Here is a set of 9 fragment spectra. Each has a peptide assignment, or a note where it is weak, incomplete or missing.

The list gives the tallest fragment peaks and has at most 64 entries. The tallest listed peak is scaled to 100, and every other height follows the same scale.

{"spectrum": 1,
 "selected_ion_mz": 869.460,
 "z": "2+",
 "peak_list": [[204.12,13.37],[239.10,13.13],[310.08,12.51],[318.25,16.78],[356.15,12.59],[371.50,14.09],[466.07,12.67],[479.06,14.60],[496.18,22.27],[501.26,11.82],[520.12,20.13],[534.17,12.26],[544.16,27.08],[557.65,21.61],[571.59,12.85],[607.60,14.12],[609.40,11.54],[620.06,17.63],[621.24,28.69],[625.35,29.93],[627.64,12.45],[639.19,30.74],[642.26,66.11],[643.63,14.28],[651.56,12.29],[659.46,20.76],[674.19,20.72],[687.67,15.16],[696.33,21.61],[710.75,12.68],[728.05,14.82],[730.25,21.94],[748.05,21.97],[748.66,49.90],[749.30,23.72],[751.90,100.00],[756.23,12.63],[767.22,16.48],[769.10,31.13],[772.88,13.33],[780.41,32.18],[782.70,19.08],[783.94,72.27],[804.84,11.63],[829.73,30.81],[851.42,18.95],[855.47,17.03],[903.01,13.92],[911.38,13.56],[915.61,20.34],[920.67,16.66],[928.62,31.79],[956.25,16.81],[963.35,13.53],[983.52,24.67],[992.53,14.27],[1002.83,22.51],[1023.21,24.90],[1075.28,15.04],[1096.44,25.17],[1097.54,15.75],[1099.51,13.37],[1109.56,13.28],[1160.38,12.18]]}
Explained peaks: y2 at 204.12 | y3 at 318.25 | y6 at 642.26 | y10 at 1099.51 | b6 at 639.19 | b8 at 855.47 | b9 at 983.52 | b10 at 1096.44 | b5-H2O at 520.12 | b6-H2O at 621.24 | b10 13C at 1097.54
What it could be:
1. SVLTHTSEQIPINNGK 90%
Molecular formula: C74H124N22O26
Share of listed intensity explained: 20%
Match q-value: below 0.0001

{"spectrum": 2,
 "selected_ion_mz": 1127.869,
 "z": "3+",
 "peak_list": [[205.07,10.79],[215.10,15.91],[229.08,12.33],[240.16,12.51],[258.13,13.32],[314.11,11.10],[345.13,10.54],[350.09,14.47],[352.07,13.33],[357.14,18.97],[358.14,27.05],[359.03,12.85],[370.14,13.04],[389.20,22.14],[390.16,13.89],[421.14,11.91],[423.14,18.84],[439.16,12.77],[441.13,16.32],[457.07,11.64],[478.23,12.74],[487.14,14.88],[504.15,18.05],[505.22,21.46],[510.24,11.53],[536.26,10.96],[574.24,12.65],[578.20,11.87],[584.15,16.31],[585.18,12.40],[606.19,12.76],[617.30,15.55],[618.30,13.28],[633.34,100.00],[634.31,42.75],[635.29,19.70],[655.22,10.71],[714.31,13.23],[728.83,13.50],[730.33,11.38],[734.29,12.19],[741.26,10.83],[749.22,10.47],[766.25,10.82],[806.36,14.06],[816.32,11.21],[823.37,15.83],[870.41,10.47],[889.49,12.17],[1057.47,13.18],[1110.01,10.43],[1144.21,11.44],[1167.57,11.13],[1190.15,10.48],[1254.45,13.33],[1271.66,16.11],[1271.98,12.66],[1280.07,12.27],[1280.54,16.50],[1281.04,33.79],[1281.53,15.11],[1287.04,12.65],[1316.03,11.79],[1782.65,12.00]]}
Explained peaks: y3 at 389.20 | y4 at 536.26 | y5 at 633.34 | y24^2 at 1287.04 | b6 at 505.22 | b16^2 at 749.22 | y2-H2O at 258.13 | y6-H2O at 730.33 | b6-H2O at 487.14 | b7-H2O at 574.24 | b26-H2O^2 at 1280.07 | b26-NH3^2 at 1281.04 | y5 13C at 634.31
What it could be:
1. DGM(ox)GGASFASAELSAQSIDDRPAVQVGDPFLEK 60%

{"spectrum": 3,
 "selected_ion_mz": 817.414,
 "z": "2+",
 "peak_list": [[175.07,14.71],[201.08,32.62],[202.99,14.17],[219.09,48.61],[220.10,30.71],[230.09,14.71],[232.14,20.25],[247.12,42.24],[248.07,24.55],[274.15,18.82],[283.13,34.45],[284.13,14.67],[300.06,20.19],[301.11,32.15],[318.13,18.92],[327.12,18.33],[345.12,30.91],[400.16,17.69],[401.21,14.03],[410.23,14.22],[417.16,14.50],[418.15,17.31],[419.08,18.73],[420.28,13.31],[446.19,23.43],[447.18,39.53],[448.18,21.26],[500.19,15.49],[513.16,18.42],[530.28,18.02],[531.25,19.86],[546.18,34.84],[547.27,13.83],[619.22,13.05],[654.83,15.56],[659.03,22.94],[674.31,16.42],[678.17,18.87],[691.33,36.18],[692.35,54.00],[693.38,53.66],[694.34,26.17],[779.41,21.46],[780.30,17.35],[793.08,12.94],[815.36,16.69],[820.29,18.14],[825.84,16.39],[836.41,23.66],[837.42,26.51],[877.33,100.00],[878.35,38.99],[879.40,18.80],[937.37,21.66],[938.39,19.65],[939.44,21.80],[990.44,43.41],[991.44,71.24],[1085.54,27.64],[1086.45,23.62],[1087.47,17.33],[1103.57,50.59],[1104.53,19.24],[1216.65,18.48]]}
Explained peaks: y1 at 175.07 | y6 at 692.35 | y7 at 820.29 | y8 at 877.33 | y9 at 990.44 | y10 at 1103.57 | y11 at 1216.65 | b4 at 418.15 | b5 at 531.25 | y6-H2O at 674.31 | y10-H2O at 1085.54 | b4-H2O at 400.16 | b5-H2O at 513.16 | y8 13C at 878.35 | y10-H2O 13C at 1086.45 | y10 13C at 1104.53
What it could be:
1. SVC(cam)ALLLGQTEEASR 99%
Molecular formula: C67H116N20O25S
Share of listed intensity explained: 30%
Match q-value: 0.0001

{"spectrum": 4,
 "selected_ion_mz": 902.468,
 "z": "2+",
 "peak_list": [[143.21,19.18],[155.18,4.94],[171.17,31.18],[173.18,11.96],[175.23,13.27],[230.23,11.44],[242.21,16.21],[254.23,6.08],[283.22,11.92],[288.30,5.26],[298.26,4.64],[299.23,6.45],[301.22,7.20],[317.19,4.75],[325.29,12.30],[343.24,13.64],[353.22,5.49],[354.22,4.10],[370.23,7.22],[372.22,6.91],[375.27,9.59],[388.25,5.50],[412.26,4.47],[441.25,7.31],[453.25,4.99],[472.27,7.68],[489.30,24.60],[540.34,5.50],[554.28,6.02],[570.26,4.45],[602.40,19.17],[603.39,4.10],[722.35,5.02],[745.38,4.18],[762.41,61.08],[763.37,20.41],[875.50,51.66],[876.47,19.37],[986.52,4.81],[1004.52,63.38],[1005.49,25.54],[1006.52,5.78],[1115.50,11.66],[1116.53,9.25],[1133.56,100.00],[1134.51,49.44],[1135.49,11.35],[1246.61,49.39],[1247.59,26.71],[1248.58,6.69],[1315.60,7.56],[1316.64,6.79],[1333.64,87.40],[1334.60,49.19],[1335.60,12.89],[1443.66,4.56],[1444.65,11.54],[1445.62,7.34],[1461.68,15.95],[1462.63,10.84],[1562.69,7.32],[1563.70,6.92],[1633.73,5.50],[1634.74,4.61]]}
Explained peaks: y1 at 175.23 | y2 at 288.30 | y3 at 375.27 | y4 at 489.30 | y5 at 602.40 | y6 at 762.41 | y7 at 875.50 | y8 at 1004.52 | y9 at 1133.56 | y10 at 1246.61 | y11 at 1333.64 | y12 at 1461.68 | y13 at 1562.69 | y14 at 1633.73 | b2 at 171.17 | b3 at 242.21 | b4 at 343.24 | y4-NH3 at 472.27 | y6-NH3 at 745.38 | y8-H2O at 986.52 | y9-H2O at 1115.50 | y12-H2O at 1443.66 | y12-NH3 at 1444.65 | y12-H2O^2 at 722.35 | b4-H2O at 325.29 | b5-H2O at 453.25 | b6-H2O at 540.34 | a2 at 143.21 | y5 13C at 603.39 | y6 13C at 763.37 | y7 13C at 876.47 | y8 13C at 1005.49 | y9 13C at 1134.51 | y10 13C at 1247.59 | y11 13C at 1334.60 | y12-NH3 13C at 1445.62 | y12 13C at 1462.63 | y13 13C at 1563.70 | y14 13C at 1634.74
What it could be:
1. AVATQSLEELC(cam)INSIR 99%
Molecular formula: C75H130N22O27S
Share of listed intensity explained: 83%
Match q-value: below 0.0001

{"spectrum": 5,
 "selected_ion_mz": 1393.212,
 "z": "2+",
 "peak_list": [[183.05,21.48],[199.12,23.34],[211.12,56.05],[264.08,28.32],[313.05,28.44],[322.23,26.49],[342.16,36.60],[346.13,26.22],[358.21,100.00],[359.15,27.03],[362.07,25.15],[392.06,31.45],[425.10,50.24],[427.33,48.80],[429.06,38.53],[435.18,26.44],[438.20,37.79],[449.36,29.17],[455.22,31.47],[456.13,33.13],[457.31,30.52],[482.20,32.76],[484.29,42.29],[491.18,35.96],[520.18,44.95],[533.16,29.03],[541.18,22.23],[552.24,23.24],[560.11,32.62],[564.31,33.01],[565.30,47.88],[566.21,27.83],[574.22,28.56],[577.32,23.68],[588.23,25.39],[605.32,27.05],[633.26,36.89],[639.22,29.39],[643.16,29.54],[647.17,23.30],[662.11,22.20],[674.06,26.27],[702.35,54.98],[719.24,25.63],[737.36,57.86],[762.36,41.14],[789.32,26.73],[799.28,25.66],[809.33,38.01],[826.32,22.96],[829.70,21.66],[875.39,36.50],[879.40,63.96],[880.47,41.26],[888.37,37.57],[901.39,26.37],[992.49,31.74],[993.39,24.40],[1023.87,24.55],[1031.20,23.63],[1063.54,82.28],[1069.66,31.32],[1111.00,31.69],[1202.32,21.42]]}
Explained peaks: y3 at 438.20 | y4 at 552.24 | y6 at 737.36 | y8 at 879.40 | y9 at 992.49 | y10 at 1063.54 | b3 at 362.07 | b4 at 491.18 | b5 at 588.23 | y6-H2O at 719.24 | y8 13C at 880.47 | y9 13C at 993.39
What it could be:
1. VFDEPLFPTTGYLEIALAAGQNQYK 90%
Molecular formula: C130H193N29O39
Share of listed intensity explained: 22%
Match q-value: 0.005

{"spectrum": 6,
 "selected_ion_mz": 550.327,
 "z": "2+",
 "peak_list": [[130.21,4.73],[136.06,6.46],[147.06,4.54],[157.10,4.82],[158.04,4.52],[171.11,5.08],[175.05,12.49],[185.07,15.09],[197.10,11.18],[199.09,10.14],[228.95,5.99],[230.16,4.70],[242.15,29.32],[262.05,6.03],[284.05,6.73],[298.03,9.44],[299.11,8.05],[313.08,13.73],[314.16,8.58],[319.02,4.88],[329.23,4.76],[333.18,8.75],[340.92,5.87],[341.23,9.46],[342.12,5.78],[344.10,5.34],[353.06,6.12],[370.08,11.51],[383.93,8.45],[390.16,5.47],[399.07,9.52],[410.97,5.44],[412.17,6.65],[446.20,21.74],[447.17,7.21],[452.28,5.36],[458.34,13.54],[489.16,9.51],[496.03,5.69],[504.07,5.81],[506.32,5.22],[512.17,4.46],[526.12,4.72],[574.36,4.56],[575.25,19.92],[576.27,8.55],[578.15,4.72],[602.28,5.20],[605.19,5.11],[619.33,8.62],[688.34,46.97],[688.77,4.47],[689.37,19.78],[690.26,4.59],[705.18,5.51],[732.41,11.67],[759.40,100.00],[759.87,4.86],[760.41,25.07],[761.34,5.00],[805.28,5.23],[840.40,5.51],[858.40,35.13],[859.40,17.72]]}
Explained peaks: y1 at 175.05 | y2 at 262.05 | y3 at 333.18 | y4 at 446.20 | y5 at 575.25 | y6 at 688.34 | y7 at 759.40 | y8 at 858.40 | b3 at 242.15 | b4 at 341.23 | b5 at 412.17 | y1-H2O at 157.10 | y8-H2O at 840.40 | a4 at 313.08 | y4 13C at 447.17 | y5 13C at 576.27 | y8 13C at 859.40
What it could be:
1. GALVALELASR 99%
Molecular formula: C48H86N14O15
Share of listed intensity explained: 50%
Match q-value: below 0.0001

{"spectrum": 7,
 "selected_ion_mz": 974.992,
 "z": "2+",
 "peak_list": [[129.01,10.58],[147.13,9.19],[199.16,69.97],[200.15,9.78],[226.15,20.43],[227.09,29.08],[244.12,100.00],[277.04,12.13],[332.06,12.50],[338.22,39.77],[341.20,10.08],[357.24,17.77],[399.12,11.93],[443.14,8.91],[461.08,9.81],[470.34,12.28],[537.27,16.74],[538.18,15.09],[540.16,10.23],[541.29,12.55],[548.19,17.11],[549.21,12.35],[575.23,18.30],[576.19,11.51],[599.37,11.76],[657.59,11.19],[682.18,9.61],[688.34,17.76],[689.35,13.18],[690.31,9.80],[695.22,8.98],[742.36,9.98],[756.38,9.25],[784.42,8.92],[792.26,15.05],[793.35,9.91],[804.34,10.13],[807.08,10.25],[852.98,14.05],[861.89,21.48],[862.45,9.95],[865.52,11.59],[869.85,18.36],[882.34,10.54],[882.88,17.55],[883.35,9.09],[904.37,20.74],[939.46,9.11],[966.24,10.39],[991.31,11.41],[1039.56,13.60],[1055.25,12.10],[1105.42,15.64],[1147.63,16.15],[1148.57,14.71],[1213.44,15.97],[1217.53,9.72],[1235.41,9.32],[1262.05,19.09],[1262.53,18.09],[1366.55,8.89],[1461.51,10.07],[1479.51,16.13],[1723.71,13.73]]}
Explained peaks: y1 at 147.13 | y2 at 244.12 | y3 at 357.24 | y4 at 470.34 | y5 at 599.37 | y7 at 784.42 | y10 at 1147.63 | y11 at 1262.53 | y15^2 at 861.89 | b2 at 227.09 | b13 at 1479.51 | y1-H2O at 129.01 | y2-H2O at 226.15 | b3-H2O at 338.22 | b5-H2O at 540.16 | b13-H2O at 1461.51 | a2 at 199.16 | a4 at 443.14 | y10 13C at 1148.57
What it could be:
1. LIEDSEDTDFGKEILPK 99%
Molecular formula: C86H137N19O32
Share of listed intensity explained: 44%
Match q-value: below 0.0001

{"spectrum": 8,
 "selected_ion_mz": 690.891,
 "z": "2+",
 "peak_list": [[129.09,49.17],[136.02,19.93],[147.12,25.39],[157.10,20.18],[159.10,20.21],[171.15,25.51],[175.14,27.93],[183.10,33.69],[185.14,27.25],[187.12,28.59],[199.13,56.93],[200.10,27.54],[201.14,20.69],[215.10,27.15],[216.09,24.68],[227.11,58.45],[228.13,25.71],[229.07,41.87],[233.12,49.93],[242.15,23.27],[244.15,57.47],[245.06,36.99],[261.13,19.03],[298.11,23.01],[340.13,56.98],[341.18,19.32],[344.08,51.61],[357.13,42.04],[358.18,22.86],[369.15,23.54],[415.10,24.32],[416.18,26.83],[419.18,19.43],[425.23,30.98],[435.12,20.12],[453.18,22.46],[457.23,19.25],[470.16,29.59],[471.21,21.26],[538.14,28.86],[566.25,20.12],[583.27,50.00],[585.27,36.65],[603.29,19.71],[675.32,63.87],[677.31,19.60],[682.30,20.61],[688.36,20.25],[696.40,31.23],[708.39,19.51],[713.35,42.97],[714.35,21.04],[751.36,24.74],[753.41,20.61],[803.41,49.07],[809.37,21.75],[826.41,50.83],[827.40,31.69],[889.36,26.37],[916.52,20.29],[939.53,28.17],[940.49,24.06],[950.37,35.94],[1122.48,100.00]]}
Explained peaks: y1 at 147.12 | y2 at 244.15 | y3 at 357.13 | y4 at 470.16 | y5 at 585.27 | y6 at 713.35 | y7 at 826.41 | y8 at 939.53 | y10^2 at 583.27 | y1-H2O at 129.09 | y4-NH3 at 453.18 | y7-NH3 at 809.37 | b5-NH3 at 538.14 | y6 13C at 714.35 | y7 13C at 827.40
What it could be:
1. TNPEIIQDLLPK 99%
Molecular formula: C62H105N15O20
Share of listed intensity explained: 27%
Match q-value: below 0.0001

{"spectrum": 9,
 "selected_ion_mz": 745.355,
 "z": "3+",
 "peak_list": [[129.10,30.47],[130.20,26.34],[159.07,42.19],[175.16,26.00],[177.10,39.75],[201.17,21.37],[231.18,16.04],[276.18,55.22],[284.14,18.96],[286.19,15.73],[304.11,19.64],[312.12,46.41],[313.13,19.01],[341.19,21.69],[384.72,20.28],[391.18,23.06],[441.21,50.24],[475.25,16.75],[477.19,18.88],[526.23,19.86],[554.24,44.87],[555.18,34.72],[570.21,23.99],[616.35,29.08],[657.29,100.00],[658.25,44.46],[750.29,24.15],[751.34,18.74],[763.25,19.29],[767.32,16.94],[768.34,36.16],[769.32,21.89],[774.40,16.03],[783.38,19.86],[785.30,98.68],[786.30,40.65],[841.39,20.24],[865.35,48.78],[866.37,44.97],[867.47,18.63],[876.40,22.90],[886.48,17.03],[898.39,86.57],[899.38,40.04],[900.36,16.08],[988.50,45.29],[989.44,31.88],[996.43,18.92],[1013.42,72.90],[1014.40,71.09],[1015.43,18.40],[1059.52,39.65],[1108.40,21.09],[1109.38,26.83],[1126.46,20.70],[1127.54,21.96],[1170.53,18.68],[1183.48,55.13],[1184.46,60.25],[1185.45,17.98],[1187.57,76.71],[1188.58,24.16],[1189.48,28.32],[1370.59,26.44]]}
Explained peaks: y1 at 175.16 | y2 at 304.11 | y3 at 441.21 | y4 at 570.21 | y5 at 657.29 | y6 at 785.30 | y7 at 898.39 | y8 at 1013.42 | y9 at 1126.46 | y10 at 1183.48 | y14^2 at 841.39 | b2 at 276.18 | b3 at 391.18 | b4 at 554.24 | b6 at 750.29 | b7 at 865.35 | b9 at 1108.40 | y6-H2O at 767.32 | y6-NH3 at 768.34 | y8-NH3 at 996.43 | y13-H2O^2 at 783.38 | b8^2 or a4 at 526.23 | immonium W at 159.07 | y5 13C at 658.25 | y6-NH3 13C at 769.32 | y6 13C at 786.30 | y7 13C at 899.38
What it could be:
1. KFDYPVDWGLDLQSEHER 99%
Molecular formula: C101H144N26O32
Share of listed intensity explained: 51%
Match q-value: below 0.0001

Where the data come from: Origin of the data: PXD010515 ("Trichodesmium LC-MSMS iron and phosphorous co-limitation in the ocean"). The sample originates from Trichodesmium erythraeum IMS101. Conditions of this sample: strain: IMS101. Enzyme used for proteolysis: trypsin. Mass spectrometer: Orbitrap Fusion. Fragment tolerance: 0.5 m/z.